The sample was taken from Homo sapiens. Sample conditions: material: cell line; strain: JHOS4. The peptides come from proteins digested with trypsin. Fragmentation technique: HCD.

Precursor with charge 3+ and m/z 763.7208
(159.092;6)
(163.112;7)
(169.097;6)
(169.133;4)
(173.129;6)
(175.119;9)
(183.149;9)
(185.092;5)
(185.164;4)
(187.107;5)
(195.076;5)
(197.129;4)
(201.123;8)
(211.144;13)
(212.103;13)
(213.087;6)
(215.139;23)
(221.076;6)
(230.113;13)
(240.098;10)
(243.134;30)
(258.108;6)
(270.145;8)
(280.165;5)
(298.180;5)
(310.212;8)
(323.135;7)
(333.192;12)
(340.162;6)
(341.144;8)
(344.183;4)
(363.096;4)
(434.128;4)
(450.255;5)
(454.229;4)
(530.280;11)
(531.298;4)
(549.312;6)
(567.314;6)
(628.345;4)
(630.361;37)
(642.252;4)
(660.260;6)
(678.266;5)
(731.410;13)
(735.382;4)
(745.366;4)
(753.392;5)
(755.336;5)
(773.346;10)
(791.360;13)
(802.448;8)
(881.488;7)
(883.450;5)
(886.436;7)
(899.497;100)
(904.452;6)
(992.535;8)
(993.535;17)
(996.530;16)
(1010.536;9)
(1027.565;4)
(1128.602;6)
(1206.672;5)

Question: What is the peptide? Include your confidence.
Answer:
1) IETSC[Carbamidomethyl]SLLEQTQPATPSLWK (confident)

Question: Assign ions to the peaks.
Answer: y8 (899.497), y5 (630.361), b2 (243.134), a2 (215.139), y6 (731.410), b7 (791.360), internal QT (230.113), internal QT-H2O (212.103), y2 (333.192), b7-H2O (773.346), internal EQ-H2O (240.098), y9-NH3 (1010.536), internal PAT (270.145), internal SL (201.123), y7 (802.448), y8-H2O (881.488), b8-H2O (886.436), internal PA (169.097), b8 (904.452), b6-H2O (660.260), imm W (159.092), internal SL-CO (173.129), y10 (1128.602), internal PATPSL (567.314), internal EQ (258.108), b6 (678.266), internal PS (185.092), y8^2 (450.255), internal PATPS (454.229), y9 (1027.565), b3 (344.183)

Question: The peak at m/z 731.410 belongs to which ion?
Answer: The signal at m/z 731.410 corresponds to y6, namely the last 6 residues (TPSLWK), charge 1+.

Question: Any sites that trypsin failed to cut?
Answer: The peptide contains none.